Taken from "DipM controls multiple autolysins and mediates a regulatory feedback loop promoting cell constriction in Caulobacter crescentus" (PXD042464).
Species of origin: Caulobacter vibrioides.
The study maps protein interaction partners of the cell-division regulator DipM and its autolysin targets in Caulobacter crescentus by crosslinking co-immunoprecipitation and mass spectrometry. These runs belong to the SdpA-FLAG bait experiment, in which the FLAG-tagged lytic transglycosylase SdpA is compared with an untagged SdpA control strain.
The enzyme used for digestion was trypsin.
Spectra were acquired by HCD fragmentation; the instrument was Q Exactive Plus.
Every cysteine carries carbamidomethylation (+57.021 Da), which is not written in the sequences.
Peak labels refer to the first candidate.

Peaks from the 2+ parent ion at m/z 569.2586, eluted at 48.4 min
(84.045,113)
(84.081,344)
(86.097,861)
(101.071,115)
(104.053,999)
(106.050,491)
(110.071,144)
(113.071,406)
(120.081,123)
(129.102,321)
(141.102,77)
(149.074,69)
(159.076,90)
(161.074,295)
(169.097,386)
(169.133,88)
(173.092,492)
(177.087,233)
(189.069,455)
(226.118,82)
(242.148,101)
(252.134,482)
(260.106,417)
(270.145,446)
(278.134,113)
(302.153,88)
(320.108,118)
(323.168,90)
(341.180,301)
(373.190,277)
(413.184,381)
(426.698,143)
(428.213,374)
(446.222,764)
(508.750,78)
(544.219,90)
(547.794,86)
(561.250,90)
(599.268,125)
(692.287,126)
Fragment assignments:
Imm-Q-NH3 84.045
Imm-L/I 86.097
Imm-Q 101.071
Imm-M 104.053
y1 106.050
int. PA-CO 141.102
y2-H2O 159.076
a2 161.074
int. PA 169.097
int. AT 173.092
y2 177.087
b2 189.069
int. QL 242.148
int. PAT-H2O 252.134
int. MQ 260.106
int. PAT 270.145
y3 278.134
b3 320.108
int. PATA 341.180
int. MQL 373.190
y5-H2O 428.213
y5 446.222
b5-NH3 544.219
b5 561.250
b6 692.287
Potential peptides:
#1 GMMQLMPATAS | very strong
Mass error: -0.2 ppm
Share of listed intensity explained: 76%
Protein match: Soluble lytic murein transglycosylase SdpA (sdpA, A0A0H3C7P1)
Protein positions: 554-564
Precursor neutral mass: 1136.503 Da
Peptide ends: one end was not made by the enzyme
Order taken from the database: G1-M2, Q4-L5, P7-A8